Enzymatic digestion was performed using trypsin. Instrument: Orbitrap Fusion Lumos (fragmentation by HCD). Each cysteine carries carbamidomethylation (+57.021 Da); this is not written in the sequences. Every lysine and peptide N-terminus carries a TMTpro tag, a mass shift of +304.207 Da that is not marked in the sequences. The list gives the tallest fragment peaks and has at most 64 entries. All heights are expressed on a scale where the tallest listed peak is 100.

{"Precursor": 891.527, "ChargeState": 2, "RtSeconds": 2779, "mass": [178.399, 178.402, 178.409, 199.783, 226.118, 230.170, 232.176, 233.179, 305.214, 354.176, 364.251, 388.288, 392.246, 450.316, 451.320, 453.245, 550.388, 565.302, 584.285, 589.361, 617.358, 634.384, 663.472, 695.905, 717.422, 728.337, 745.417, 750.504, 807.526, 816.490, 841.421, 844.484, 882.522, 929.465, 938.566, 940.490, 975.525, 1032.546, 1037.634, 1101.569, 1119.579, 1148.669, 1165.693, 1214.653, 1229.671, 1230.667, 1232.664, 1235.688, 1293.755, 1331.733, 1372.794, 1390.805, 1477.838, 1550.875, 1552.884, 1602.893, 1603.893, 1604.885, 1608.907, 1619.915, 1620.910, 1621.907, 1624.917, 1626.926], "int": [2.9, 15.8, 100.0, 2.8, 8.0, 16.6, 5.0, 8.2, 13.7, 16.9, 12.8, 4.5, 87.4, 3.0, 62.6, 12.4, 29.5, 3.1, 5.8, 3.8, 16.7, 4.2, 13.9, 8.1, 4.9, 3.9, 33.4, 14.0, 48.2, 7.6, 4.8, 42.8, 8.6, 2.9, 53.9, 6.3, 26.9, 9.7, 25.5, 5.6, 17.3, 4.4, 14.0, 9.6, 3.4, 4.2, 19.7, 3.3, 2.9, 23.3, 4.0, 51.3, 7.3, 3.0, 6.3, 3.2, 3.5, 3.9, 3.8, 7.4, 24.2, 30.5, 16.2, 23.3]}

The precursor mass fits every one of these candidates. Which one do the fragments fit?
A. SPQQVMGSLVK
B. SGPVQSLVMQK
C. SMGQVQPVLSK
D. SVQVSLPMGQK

A. Count the b and y ions that match: 20 for A, 5 for B, 7 for C and 5 for D.

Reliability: confident, 99%
Peaks accounted for:
- 451.320: y(1)
- 550.388: y(2)
- 663.472: y(3)
- 750.504: y(4)
- 807.526: y(5)
- 938.566: y(6)
- 1037.634: y(7)
- 1165.693: y(8)
- 1293.755: y(9)
- 1390.805: y(10)
- 695.905: y(10)^2
- 392.246: b(1)
- 617.358: b(3)
- 745.417: b(4)
- 844.484: b(5)
- 975.525: b(6)
- 1032.546: b(7)
- 1119.579: b(8)
- 1232.664: b(9)
- 1331.733: b(10)
- 1148.669: y(8)-17
- 1372.794: y(10)-18
- 1101.569: b(8)-18
- 1214.653: b(9)-18
- 364.251: a(1)
- 589.361: a(3)
- 717.422: a(4)
- 816.490: a(5)
- 882.522: p-18^2
- 226.118: int. PQ
- 354.176: int. PQQ
- 453.245: int. PQQV
- 584.285: int. PQQVM
- 305.214: tag ion